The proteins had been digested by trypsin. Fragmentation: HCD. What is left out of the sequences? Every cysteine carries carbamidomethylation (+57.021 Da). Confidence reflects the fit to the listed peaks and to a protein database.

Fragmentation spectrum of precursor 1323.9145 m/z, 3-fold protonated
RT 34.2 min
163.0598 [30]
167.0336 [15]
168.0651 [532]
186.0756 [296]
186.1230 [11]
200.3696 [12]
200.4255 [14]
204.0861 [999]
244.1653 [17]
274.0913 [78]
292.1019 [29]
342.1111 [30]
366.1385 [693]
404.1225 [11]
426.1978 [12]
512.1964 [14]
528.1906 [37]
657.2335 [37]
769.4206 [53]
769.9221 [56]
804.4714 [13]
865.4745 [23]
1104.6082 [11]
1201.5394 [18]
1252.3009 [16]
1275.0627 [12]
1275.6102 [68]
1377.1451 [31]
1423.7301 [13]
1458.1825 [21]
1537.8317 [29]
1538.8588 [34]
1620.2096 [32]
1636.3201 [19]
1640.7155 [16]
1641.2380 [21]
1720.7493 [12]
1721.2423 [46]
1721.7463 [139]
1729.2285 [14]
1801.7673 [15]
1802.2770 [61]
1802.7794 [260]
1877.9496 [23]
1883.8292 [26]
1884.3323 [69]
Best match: unknown
Measured neutral mass: 3968.722 Da